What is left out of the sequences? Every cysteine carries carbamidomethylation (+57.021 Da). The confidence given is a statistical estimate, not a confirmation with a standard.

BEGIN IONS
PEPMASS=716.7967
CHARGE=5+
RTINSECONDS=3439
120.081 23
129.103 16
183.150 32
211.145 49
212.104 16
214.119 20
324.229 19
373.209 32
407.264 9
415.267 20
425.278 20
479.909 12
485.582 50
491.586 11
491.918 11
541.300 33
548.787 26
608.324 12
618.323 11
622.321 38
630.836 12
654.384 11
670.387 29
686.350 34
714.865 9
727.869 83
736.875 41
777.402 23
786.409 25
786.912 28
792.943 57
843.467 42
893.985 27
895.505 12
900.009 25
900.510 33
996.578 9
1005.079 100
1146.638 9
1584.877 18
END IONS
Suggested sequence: KGTKPPSVEDGFQTVPLITPLEVNHLQLPAPEK
Conf.: very likely
Mods: none; Molecular formula: C163H263N41O49; Precursor error: +3.4 ppm; Intensity explained: 84%; Backbone bonds with an ion: 13 of 32; Species: Homo sapiens; Residues whose order the peaks leave open: K1-K4, P5-G11, P16-L17, P20-V23, N24-Q27, P29-A30, P31-K33
Identified fragments: immonium F at 120.08, y1-H2O at 129.10, int. PL-CO at 183.15, int. PL at 211.15, int. VN at 214.12, int. PLI at 324.23, y3 at 373.21, b4 at 415.27, int. PLIT at 425.28, b14+++ at 491.59, b14+++ isotope at 491.92, y5 at 541.30, b11++ at 548.79, b12++ at 622.32, y6 at 654.38, y18+++ at 670.39, b13++ at 686.35, b14-H2O++ at 727.87, b14++ at 736.88, b15-H2O++ at 777.40, b15++ at 786.41, b15++ isotope at 786.91, y14++ at 792.94, y15++ at 843.47, y16++ at 900.01, y16++ isotope at 900.51, y18++ at 1005.08, y10 at 1146.64, y14 at 1584.88

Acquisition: The specimen is from Homo sapiens. The fragmentation method was HCD.